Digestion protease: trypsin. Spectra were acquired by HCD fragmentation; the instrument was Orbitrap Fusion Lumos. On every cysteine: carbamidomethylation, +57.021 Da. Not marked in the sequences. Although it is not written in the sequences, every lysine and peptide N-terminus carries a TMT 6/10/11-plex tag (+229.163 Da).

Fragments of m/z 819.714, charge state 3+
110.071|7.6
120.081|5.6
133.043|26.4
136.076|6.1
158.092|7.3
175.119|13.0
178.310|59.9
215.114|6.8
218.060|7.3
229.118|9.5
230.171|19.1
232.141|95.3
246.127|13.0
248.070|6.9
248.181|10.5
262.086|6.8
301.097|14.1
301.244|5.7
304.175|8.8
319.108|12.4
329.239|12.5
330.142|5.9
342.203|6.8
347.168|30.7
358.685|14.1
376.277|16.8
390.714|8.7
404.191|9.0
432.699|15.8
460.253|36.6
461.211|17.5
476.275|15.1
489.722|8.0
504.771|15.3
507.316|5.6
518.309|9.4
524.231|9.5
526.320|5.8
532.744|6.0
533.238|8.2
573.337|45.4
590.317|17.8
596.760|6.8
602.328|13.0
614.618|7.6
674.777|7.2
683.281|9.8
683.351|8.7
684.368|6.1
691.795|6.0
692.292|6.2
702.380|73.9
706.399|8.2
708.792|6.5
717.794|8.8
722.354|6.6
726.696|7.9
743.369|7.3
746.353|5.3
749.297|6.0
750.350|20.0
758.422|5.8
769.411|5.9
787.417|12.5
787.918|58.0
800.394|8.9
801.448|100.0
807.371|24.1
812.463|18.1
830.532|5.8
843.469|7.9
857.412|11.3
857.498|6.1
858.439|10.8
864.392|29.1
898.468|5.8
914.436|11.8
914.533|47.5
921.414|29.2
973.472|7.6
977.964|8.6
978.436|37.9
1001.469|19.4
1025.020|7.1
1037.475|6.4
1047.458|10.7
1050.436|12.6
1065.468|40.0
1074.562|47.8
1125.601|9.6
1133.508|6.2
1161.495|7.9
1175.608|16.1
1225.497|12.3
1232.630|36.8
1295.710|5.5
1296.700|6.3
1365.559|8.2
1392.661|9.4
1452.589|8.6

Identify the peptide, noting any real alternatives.
VM[+15.9949]NCGGGGSCGTCIVEILDGR
Reliability: 99%

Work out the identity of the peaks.
  133.043 immonium C(cam)
  158.092 y1-NH3
  175.119 y1
  215.114 y2-NH3
  218.060 internal CG
  229.118 internal VE
  230.171 tag ion
  232.141 y2
  248.070 internal SC
  262.086 internal M[+15.9949]N
  301.097 internal CGT-H2O
  301.244 a1
  319.108 internal CGT
  329.239 b1
  330.142 y3-NH3
  342.203 internal IVE
  347.168 y3
  460.253 y4
  476.275 b2
  526.320 b3-CH4SO
  573.337 y5
  590.317 b3
  684.368 y6-H2O
  702.380 y6
  722.354 a4
  743.369 b5-CH4SO
  750.350 b4
  800.394 b6-CH4SO
  801.448 y7
  807.371 b5
  857.412 b7-CH4SO
  864.392 b6
  914.436 b8-CH4SO
  914.533 y8
  921.414 b7
  978.436 b8
  1001.469 b9-CH4SO
  1037.475 a9
  1047.458 b9-H2O
  1065.468 b9
  1074.562 y9
  1161.495 b10-CH4SO
  1175.608 y10
  1225.497 b10
  1232.630 y11
  1365.559 b12-H2O
  1392.661 y12

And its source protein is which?
2Fe-2S ferredoxin-like superfamily protein (At4g32590, F4JUE0), residues 105 to 125 (other genes whose proteins hold it: 1).

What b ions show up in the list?
b1, b2, b3, b4, b5, b6, b7, b8, b9 and b10.